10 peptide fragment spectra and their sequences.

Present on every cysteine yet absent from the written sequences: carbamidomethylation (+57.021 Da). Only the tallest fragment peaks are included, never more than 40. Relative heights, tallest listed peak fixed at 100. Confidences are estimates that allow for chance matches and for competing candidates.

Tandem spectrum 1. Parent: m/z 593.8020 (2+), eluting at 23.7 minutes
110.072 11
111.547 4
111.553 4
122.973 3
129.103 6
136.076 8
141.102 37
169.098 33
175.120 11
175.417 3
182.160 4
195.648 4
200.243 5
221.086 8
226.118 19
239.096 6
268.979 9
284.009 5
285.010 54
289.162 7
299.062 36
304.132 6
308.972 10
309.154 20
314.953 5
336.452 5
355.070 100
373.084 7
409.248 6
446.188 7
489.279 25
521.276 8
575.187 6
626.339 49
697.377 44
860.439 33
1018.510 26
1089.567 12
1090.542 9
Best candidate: PAGTYAHTVNR [99%]
Marked peaks:
y1: 175.12
y2: 289.16
y4: 489.28
y5: 626.34
y6: 697.38
y7: 860.44
y9: 1018.51
b2: 169.10
b3: 226.12
b4-H2O: 309.15
a2: 141.10
imm. H: 110.07
imm. Y: 136.08

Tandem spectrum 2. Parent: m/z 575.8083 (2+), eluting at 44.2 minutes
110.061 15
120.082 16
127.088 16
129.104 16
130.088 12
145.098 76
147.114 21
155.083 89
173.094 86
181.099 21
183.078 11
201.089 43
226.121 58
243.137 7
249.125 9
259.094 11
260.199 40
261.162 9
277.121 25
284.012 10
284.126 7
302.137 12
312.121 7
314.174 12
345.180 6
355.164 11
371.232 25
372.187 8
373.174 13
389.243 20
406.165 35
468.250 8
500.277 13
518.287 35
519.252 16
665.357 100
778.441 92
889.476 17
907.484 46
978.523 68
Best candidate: ATAELFEELK [99%]
Marked peaks:
y1: 147.11
y2: 260.20
y3: 389.24
y4: 518.29
y5: 665.36
y6: 778.44
y7: 907.48
y8: 978.52
b2: 173.09
b4: 373.17
y1-H2O: 129.10
y1-NH3: 130.09
y3-H2O: 371.23
y4-H2O: 500.28
y7-H2O: 889.48
b2-H2O: 155.08
b3-H2O: 226.12
b4-H2O: 355.16
b5-H2O: 468.25
a2: 145.10
a4: 345.18
int(AE-H2O): 183.08
int(AE): 201.09
int(EL): 243.14
int(FE-CO): 249.13
int(EE): 259.09
int(LF): 261.16
int(FE): 277.12
int(TAE-H2O): 284.13
int(TAE): 302.14
int(AEL): 314.17
int(FEE): 406.17
int(ELFE): 519.25
imm. F: 120.08

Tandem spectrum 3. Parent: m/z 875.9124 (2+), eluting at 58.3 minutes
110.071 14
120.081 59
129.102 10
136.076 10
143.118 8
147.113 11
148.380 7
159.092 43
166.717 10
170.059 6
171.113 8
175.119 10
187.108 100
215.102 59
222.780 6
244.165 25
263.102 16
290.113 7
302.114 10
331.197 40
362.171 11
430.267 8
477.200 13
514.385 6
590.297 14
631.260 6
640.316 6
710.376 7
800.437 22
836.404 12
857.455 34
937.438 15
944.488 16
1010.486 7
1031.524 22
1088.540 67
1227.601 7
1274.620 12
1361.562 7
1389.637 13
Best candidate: DVFDWGSSGPLCVSPK [99%]
Marked peaks:
y1: 147.11
y2: 244.17
y3: 331.20
y4: 430.27
y5: 590.30
y7: 800.44
y8: 857.46
y9: 944.49
y10: 1031.52
y11: 1088.54
y12: 1274.62
y13: 1389.64
b2: 215.10
b3: 362.17
b4: 477.20
y1-H2O: 129.10
a2: 187.11
int(FD): 263.10
int(DW): 302.11
imm. F: 120.08
imm. W: 159.09

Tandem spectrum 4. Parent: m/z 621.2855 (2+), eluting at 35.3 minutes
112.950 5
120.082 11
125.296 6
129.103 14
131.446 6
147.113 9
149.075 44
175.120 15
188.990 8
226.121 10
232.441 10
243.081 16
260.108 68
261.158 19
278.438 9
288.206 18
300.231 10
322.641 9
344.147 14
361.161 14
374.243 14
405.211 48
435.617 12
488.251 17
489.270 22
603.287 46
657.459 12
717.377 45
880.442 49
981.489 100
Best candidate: MQTYEVDLNK via the M+1 peak [90%]
Marked peaks:
y1: 147.11
y2: 261.16
y3: 374.24
y4: 489.27
y6: 717.38
y7: 880.44
y8: 981.49
b2: 260.11
y1-H2O: 129.10
b2-NH3: 243.08
int(EVD): 344.15

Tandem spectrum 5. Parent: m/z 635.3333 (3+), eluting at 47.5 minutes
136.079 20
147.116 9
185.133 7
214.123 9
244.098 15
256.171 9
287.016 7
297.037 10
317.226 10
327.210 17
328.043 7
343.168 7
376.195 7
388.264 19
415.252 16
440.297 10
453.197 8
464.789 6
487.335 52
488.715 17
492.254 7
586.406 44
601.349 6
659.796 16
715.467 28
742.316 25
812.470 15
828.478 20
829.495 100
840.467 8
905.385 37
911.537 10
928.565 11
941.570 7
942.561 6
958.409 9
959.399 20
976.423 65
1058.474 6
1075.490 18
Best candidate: (ac)-NVDNKEYAVNEVVAGIK [90%]
Marked peaks:
b7: 905.39
b7 2+: 453.20
b8: 976.42
b8 2+: 488.72
b9: 1075.49
b11 2+: 659.80
b8-H2O: 958.41
b8-NH3: 959.40

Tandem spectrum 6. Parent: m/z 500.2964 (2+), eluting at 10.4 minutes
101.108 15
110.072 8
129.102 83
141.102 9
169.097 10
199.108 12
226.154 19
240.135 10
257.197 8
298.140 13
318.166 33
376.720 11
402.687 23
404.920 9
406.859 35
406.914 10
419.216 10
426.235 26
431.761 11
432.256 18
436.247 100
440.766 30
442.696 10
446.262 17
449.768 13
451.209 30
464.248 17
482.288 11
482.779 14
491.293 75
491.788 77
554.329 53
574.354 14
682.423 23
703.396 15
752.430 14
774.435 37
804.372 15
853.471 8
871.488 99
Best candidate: KPAEKKPTT [99%]
Marked peaks:
y3: 318.17
y4: 446.26
y5: 574.35
y6: 703.40
y7: 774.44
y8: 871.49
y8 2+: 436.25
b2: 226.15
b4: 426.24
b5: 554.33
b6: 682.42
b8 2+: 440.77
y8-H2O: 853.47
b8-H2O 2+: 431.76
b8-NH3 2+: 432.26
a1: 101.11
precursor-H2O 2+: 491.29
int(PA-CO): 141.10
int(PA): 169.10
int(PT): 199.11
int(KK): 257.20
int(PAE): 298.14

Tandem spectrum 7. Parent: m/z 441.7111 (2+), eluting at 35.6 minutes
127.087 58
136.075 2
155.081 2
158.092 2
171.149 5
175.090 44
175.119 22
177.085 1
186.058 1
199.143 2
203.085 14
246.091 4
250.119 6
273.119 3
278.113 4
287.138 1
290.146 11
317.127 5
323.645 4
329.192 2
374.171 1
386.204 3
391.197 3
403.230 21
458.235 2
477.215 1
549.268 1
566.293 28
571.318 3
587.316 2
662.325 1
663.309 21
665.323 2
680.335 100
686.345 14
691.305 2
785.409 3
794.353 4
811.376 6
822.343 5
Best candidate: AMNYLDR [99%]
Marked peaks:
y1: 175.12
y2: 290.15
y3: 403.23
y4: 566.29
y5: 680.34
y6: 811.38
b2: 203.09
b3: 317.13
y1-NH3: 158.09
y2-NH3: 273.12
y3-NH3: 386.20
y4-NH3: 549.27
y5-H2O: 662.33
y5-NH3: 663.31
y6-NH3: 794.35
a2: 175.09
int(MN): 246.09
int(NY-CO): 250.12
int(NY): 278.11
int(NYL): 391.20
imm. Y: 136.08

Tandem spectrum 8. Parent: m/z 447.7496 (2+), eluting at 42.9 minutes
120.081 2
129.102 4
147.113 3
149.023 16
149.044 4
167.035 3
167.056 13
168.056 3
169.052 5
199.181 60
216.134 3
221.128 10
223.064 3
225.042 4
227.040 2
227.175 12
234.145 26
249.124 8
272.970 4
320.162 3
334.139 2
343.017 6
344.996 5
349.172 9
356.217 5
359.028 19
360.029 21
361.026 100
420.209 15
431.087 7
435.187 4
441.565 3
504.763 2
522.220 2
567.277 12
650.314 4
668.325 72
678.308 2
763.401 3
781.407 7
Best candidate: LITFADSK [99%]
Marked peaks:
y1: 147.11
y2: 234.15
y3: 349.17
y4: 420.21
y5: 567.28
y6: 668.33
y7: 781.41
b2: 227.18
y1-H2O: 129.10
y2-H2O: 216.13
y6-H2O: 650.31
y7-H2O: 763.40
a2: 199.18
int(TF-CO): 221.13
int(TF): 249.12
int(TFA): 320.16
int(FAD): 334.14
int(TFAD): 435.19
imm. F: 120.08

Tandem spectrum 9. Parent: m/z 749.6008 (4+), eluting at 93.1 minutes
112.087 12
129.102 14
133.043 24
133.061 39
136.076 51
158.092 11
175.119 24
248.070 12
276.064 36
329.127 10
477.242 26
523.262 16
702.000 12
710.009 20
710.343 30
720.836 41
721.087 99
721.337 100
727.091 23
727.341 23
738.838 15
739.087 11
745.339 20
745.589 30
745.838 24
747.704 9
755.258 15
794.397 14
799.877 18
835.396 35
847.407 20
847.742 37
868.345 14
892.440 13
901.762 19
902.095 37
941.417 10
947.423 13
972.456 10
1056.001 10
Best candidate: DCYCRIPACIAGERRYGTCIYQGR [90%]
Marked peaks:
y1: 175.12
y4: 523.26
y11 3+: 477.24
y18 3+: 710.01
y19 3+: 747.70
y23 4+: 720.84
b2: 276.06
b5: 755.26
b6: 868.35
y1-NH3: 158.09
y13-NH3 2+: 799.88
y14-NH3 2+: 835.40
y18-NH3 2+: 1056.00
a2: 248.07
precursor-NH3 4+: 745.34
int(PAC): 329.13
imm. R-NH3: 112.09
imm. C(cam): 133.04
imm. Y: 136.08
y18 3+ iso1: 710.34
y23 4+ iso1: 721.09
y23 4+ iso2: 721.34
precursor-NH3 4+ iso1: 745.59
precursor-NH3 4+ iso2: 745.84

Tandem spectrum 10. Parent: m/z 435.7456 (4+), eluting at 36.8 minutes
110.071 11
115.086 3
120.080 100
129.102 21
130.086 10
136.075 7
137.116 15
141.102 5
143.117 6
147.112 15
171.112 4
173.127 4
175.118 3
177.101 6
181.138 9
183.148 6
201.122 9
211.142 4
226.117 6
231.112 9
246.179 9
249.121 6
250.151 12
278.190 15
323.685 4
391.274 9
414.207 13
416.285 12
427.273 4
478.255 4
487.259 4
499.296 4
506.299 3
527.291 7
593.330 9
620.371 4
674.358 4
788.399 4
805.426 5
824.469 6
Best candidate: AARDIFNKGFGFGLVK [99%]
Marked peaks:
y1: 147.11
y2: 246.18
y4: 416.29
y6: 620.37
y8: 824.47
b4: 414.21
b5: 527.29
b6: 674.36
b7: 788.40
b9 2+: 487.26
y1-H2O: 129.10
y1-NH3: 130.09
b9-H2O 2+: 478.26
a2: 115.09
a5: 499.30
int(GL-CO): 143.12
int(GL): 171.11
imm. F: 120.08

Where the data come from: Source species: Homo sapiens. Fragmented by HCD.